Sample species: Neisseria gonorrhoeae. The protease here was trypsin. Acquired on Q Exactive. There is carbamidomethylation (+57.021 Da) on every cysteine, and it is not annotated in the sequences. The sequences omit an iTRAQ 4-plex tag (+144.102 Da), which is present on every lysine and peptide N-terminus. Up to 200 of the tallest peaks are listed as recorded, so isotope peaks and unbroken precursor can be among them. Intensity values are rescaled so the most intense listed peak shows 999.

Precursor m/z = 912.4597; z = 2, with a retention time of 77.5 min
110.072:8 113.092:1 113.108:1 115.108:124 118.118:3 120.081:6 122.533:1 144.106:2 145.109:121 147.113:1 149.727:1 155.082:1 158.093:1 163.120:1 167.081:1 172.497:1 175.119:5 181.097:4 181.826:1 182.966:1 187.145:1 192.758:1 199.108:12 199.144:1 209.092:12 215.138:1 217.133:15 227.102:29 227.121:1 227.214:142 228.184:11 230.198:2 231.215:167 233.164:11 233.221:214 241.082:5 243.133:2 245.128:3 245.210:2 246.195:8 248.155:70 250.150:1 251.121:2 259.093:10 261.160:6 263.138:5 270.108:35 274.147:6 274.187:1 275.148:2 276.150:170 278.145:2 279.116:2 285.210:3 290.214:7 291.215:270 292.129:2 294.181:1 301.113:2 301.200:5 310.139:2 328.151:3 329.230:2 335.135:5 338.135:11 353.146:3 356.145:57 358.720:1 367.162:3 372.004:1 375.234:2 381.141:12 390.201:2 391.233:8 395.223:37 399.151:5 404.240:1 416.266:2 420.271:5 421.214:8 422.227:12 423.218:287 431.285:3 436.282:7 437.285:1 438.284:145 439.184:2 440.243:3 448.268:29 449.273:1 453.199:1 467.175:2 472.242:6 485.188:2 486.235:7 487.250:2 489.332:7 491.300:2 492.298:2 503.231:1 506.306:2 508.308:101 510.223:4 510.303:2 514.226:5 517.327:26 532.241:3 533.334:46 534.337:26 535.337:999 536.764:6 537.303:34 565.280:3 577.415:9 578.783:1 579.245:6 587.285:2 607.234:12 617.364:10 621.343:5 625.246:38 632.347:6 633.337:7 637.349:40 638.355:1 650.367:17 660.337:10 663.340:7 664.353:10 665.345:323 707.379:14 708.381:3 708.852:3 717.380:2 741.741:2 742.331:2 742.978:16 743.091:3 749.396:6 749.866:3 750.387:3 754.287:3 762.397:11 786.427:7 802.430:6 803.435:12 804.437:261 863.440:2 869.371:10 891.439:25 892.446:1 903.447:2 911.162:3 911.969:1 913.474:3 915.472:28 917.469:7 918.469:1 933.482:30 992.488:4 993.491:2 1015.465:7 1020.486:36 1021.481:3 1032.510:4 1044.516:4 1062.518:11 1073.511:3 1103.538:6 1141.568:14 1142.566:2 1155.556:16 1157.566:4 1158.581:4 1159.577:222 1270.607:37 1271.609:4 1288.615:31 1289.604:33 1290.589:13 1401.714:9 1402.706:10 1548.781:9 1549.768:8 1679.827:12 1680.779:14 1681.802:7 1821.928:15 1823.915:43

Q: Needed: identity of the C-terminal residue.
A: Lysine (K).

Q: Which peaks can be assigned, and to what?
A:
291.215 → y1
438.284 → y2
535.337 → y3
650.367 → y4
707.379 → y5
804.437 → y6
933.482 → y7
1062.518 → y8
1159.577 → y9
1288.615 → y10
1401.714 → y11
1548.781 → y12
276.150 → b1
423.218 → b2
665.345 → b4
762.397 → b5
891.439 → b6
1020.486 → b7
274.187 → y1-NH3
420.271 → y2-H2O
517.327 → y3-H2O
632.347 → y4-H2O
633.337 → y4-NH3
786.427 → y6-H2O
915.472 → y7-H2O
1044.516 → y8-H2O
1141.568 → y9-H2O
1270.607 → y10-H2O
248.155 → a1
395.223 → a2
508.308 → a3
637.349 → a4
863.440 → a6
992.488 → a7
903.447 → prec-H2O^2
1823.915 → prec
155.082 → int(PG)
199.108 → int(EP-CO)
209.092 → int(EP-H2O)
215.138 → int(IE-CO)
217.133 → int(PF-CO)
227.102 → int(EP)
233.164 → int(FI-CO)
241.082 → int(EE-H2O)
243.133 → int(IE)
245.128 → int(PF)
259.093 → int(EE)
261.160 → int(FI)
270.108 → int(PGD)
338.135 → int(EPE-H2O)
356.145 → int(EPE)
367.162 → int(PGDP)
390.201 → int(FIE)
399.151 → int(EPGD)
453.199 → int(PEEP)
485.188 → int(EPEE)
510.223 → int(PEEPG)
514.226 → int(PGDPF)
625.246 → int(PEEPGD)
120.081 → imm F
145.109 → cleaved tag
115.108 → tag reporter
638.355 → a4 13C
708.381 → y5 13C
892.446 → b6 13C
993.491 → a7 13C
1021.481 → b7 13C
1142.566 → y9-H2O 13C
1271.609 → y10-H2O 13C
1402.706 → y11 13C

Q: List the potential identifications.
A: MFIEPEEPGDPFK (confident)